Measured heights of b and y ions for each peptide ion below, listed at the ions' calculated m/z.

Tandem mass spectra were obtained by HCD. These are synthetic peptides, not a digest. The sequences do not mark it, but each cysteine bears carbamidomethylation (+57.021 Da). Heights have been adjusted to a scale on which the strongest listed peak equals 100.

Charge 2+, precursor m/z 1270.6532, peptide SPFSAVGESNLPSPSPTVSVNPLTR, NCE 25
175.12 10 y1
185.09 1 b2
276.17 4 y2
332.16 3 b3
389.25 1 y3
419.19 4 b4
486.30 28 y4
490.23 13 b5
589.30 25 b6
600.35 21 y5
646.32 4 b7
699.41 4 y6
726.40 2 y14^2
775.36 16 b8
782.94 1 y15^2
786.45 22 y7
862.39 6 b9
885.52 4 y8
948.00 1 y18^2
976.44 11 b10
986.56 1 y9
1026.04 3 y20^2
1083.62 17 y10
1089.52 62 b11
1105.08 3 y22^2
1170.65 2 y11
1178.61 2 y23^2
1186.57 2 b12
1227.14 1 y24^2
1267.70 27 y12
1273.61 10 b13
1354.73 6 y13
1451.79 100 y14
1457.69 5 b15
1564.87 7 y15
1655.79 1 b17
1678.91 4 y16
1754.86 2 b18
1765.94 6 y17
1841.89 1 b19
1894.99 1 y18
1940.96 1 b20
1952.01 7 y19

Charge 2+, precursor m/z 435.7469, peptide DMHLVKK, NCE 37
147.11 63 y1
275.21 29 y2
312.71 15 y5^2
374.28 8 y3
384.13 100 b3
487.36 11 y4
497.22 27 b4
596.29 3 b5
624.42 12 y5

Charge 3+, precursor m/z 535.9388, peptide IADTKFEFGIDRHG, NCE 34
185.10 2 y3^2
185.13 32 b2
213.10 15 y2
242.62 3 y4^2
299.16 4 y5^2
300.16 14 b3
327.67 8 y6^2
369.20 29 y3
401.20 14 b4
401.20 14 y7^2
484.23 33 y4
539.26 13 y9^2
597.31 17 y5
603.31 28 y10^2
653.83 45 y11^2
654.33 100 y6
676.37 2 b6
711.34 38 y12^2
746.86 75 y13^2
801.40 64 y7
805.41 4 b7
930.44 57 y8
1009.50 2 b9
1077.51 75 y9
1205.61 5 y10
1306.65 2 y11

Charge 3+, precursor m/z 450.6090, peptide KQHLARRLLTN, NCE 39
133.06 50 y1
234.11 18 y2
257.16 8 b2
394.22 5 b3
422.26 16 y7^2
478.80 16 y8^2
507.30 4 b4
547.33 92 y9^2
611.36 100 y10^2
843.52 5 y7

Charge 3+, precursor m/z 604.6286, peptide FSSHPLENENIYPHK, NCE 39
147.11 56 y1
284.17 67 y2
322.14 19 b3
381.22 100 y3
459.20 38 b4
544.29 31 y4
556.25 7 b5
669.34 19 b6
771.41 7 y6
798.38 19 b7
912.42 16 b8